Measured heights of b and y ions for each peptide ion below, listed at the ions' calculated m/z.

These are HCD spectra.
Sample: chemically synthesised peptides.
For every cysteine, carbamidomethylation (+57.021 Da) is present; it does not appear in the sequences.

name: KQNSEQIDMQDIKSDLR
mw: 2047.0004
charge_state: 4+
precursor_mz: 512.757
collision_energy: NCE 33
peaks:
  175.119: 25  # y1
  257.161: 4  # b2
  288.203: 100  # y2
  294.143: 7  # b5²⁺
  309.682: 3  # y5²⁺
  358.172: 3  # b6²⁺
  366.224: 7  # y6²⁺
  371.204: 8  # b3
  403.230: 4  # y3
  423.738: 6  # y7²⁺
  458.236: 14  # b4
  487.767: 13  # y8²⁺
  490.262: 17  # y4
  553.287: 25  # y9²⁺
  587.278: 25  # b5
  610.801: 60  # y10²⁺
  618.357: 21  # y5
  667.343: 22  # y11²⁺
  715.337: 20  # b6
  731.441: 9  # y6
  846.468: 13  # y7
  974.527: 5  # y8
  1105.567: 2  # y9
  1220.594: 1  # y10

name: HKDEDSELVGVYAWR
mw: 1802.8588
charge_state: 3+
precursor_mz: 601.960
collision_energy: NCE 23
peaks:
  175.119: 2  # y1
  298.153: 2  # y4²⁺
  347.687: 3  # y5²⁺
  361.198: 5  # y2
  376.198: 2  # y6²⁺
  421.170: 13  # b7²⁺
  425.732: 10  # y7²⁺
  432.235: 10  # y3
  477.712: 60  # b8²⁺
  482.274: 2  # y8²⁺
  527.246: 49  # b9²⁺
  555.757: 25  # b10²⁺
  595.299: 44  # y4
  605.291: 18  # b11²⁺
  625.258: 3  # b5
  686.823: 4  # b12²⁺
  694.367: 14  # y5
  712.290: 1  # b6
  722.341: 3  # b13²⁺
  751.389: 100  # y6
  841.332: 11  # b7
  850.457: 25  # y7
  954.416: 18  # b8
  963.541: 3  # y8
  1053.485: 5  # b9
  1110.506: 4  # b10

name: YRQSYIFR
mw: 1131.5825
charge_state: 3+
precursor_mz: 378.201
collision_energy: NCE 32
peaks:
  175.119: 56  # y1
  218.139: 2  # y3²⁺
  224.619: 2  # b3²⁺
  268.135: 3  # b4²⁺
  320.172: 21  # b2
  322.187: 100  # y2
  435.271: 90  # y3
  448.230: 18  # b3
  485.267: 6  # y7²⁺
  535.262: 47  # b4
  598.335: 11  # y4
  685.367: 4  # y5
  698.326: 20  # b5

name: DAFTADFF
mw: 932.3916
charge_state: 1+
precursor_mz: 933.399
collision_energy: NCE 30
peaks:
  187.071: 32  # b2
  313.155: 24  # y2
  334.140: 75  # b3
  435.187: 100  # b4
  506.225: 9  # b5
  621.251: 15  # b6

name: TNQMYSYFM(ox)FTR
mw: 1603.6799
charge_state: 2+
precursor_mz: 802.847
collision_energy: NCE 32
peaks:
  175.119: 24  # y1
  216.098: 61  # b2
  276.167: 13  # y2
  344.156: 91  # b3
  423.235: 23  # y3
  475.197: 19  # b4
  565.752: 3  # y8²⁺
  570.270: 17  # y4
  717.339: 38  # y5
  880.402: 31  # y6
  967.434: 91  # y7
  1130.498: 100  # y8
  1261.538: 46  # y9
  1389.597: 9  # y10

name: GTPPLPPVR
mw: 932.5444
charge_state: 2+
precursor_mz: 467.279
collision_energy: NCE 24
peaks:
  159.076: 1  # b2
  339.719: 3  # y6²⁺
  388.245: 100  # y7²⁺
  468.293: 4  # y4
  678.430: 6  # y6
  775.482: 3  # y7

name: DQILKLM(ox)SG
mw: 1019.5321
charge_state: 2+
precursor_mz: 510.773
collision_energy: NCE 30
peaks:
  163.071: 15  # y2
  244.093: 100  # b2
  310.107: 6  # y3
  357.177: 17  # b3
  389.231: 4  # y7²⁺
  423.191: 8  # y4
  470.261: 3  # b4
  551.286: 23  # y5
  598.356: 1  # b5
  664.370: 55  # y6
  711.440: 2  # b6
  777.454: 48  # y7
  858.475: 4  # b7

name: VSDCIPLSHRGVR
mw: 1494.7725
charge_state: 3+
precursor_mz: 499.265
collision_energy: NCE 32
peaks:
  175.119: 6  # y1
  187.108: 8  # b2
  302.135: 2  # b3
  331.209: 2  # y3
  356.204: 2  # y6²⁺
  461.272: 66  # y8²⁺
  462.165: 2  # b4
  517.815: 15  # y9²⁺
  597.830: 45  # y10²⁺
  655.343: 52  # y11²⁺
  698.859: 100  # y12²⁺
  921.538: 5  # y8

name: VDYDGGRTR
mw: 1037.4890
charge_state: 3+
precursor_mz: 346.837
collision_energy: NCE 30
peaks:
  175.119: 8  # y1
  215.103: 5  # b2
  273.659: 100  # y5²⁺
  276.167: 4  # y2
  331.172: 20  # y6²⁺
  412.704: 74  # y7²⁺
  470.218: 68  # y8²⁺
  546.311: 4  # y5
  661.338: 6  # y6

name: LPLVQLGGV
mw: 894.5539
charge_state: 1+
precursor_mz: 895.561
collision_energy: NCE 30
peaks:
  175.108: 4  # y2
  211.144: 38  # b2
  232.129: 5  # y3
  324.228: 46  # b3
  345.213: 14  # y4
  423.297: 46  # b4
  473.272: 25  # y5
  551.355: 100  # b5
  572.340: 7  # y6
  664.439: 29  # b6
  721.461: 15  # b7
  778.482: 8  # b8
  782.477: 15  # y8

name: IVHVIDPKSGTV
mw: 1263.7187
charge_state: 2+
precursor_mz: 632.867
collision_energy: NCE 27
peaks:
  110.071: 19  # immonium H
  118.086: 11  # y1
  213.160: 4  # b2
  350.219: 60  # b3
  449.287: 33  # b4
  526.790: 100  # y10²⁺
  562.371: 10  # b5
  574.327: 4  # b11²⁺
  576.325: 16  # y11²⁺
  588.335: 92  # y6
  677.398: 38  # b6
  703.362: 13  # y7
  816.446: 38  # y8
  902.546: 3  # b8
  915.515: 25  # y9
  1052.573: 11  # y10

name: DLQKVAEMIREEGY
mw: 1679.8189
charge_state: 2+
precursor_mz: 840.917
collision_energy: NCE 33
peaks:
  182.081: 5  # y1
  229.118: 45  # b2
  357.177: 43  # b3
  368.145: 1  # y3
  485.272: 11  # b4
  584.340: 45  # b5
  592.826: 2  # b10²⁺
  653.289: 18  # y5
  655.377: 10  # b6
  657.348: 3  # b11²⁺
  662.832: 25  # y11²⁺
  721.869: 9  # b12²⁺
  726.861: 6  # y12²⁺
  750.380: 4  # b13²⁺
  766.373: 15  # y6
  783.403: 5  # y13²⁺
  784.420: 3  # b7
  897.413: 26  # y7
  915.460: 2  # b8
  1026.456: 28  # y8
  1028.544: 1  # b9
  1097.493: 100  # y9
  1196.562: 64  # y10
  1324.657: 20  # y11
  1452.715: 1  # y12